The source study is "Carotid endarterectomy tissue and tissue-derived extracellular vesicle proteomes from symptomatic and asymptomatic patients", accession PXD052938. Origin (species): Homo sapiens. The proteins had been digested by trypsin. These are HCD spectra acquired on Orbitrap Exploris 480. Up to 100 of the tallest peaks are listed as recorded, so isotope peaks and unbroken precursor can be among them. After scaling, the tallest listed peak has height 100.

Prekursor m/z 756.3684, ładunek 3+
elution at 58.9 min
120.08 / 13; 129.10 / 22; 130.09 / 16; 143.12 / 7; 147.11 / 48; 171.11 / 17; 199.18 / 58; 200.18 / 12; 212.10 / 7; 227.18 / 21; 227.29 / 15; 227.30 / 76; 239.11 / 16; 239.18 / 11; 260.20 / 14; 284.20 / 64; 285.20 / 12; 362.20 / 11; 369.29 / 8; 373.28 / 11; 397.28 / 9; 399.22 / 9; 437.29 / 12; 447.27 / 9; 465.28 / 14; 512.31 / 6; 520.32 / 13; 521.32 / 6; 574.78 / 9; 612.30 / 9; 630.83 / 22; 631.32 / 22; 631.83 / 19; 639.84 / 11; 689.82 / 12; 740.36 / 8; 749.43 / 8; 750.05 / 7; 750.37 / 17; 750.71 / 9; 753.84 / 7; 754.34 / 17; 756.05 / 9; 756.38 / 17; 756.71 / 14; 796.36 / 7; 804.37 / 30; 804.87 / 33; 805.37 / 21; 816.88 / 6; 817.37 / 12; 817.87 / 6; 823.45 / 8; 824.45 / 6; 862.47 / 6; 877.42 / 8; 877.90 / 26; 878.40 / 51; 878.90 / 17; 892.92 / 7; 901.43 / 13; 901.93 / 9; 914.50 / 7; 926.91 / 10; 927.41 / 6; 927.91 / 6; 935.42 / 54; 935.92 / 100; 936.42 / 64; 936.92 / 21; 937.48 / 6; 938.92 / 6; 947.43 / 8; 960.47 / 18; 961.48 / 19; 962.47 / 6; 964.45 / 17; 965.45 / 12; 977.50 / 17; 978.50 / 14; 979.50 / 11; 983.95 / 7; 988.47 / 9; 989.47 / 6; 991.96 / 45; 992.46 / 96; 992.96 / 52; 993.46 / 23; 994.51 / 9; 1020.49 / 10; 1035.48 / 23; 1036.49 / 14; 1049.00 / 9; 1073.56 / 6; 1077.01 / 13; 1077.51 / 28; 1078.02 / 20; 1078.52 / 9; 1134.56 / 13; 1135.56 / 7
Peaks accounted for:
- 147.11: y1
- 362.20: y3
- 612.30: y5
- 740.36: y6
- 877.42: y7
- 964.45: y8
- 1035.48: y9
- 1134.56: y10
- 753.84: y13^2
- 804.37: y14^2
- 877.90: y15^2
- 935.42: y16^2
- 991.96: y17^2
- 1077.01: y19^2
- 171.11: b2
- 284.20: b3
- 397.28: b4
- 512.31: b5
- 129.10: y1-H2O
- 130.09: y1-NH3
- 947.43: y8-NH3
- 926.91: y16-NH3^2
- 143.12: a2
- 369.29: a4
- 399.22: GILD internal
- 120.08: imm. F
- 285.20: b3+i
- 754.34: y13^2+i
- 804.87: y14^2+i
- 805.37: y14^2+2i
- 878.40: y15^2+i
- 878.90: y15^2+2i
- 927.41: y16-NH3^2+i
- 927.91: y16-NH3^2+2i
- 935.92: y16^2+i
- 936.42: y16^2+2i
- 936.92: y16^2+3i
- 965.45: y8+i
- 992.46: y17^2+i
- 992.96: y17^2+2i
- 993.46: y17^2+3i
- 1036.49: y9+i
- 1077.51: y19^2+i
- 1078.02: y19^2+2i
- 1078.52: y19^2+3i
- 1135.56: y10+i
Possible peptides:
1. LGILDFTEQDVASHQSYSQK picked at isotope +1 - 90%
Matched intensity: 61%
From protein: Hematopoietic progenitor cell antigen CD34 (CD34, P28906)
Neutral mass: 2266.083 Da (M+1 peak)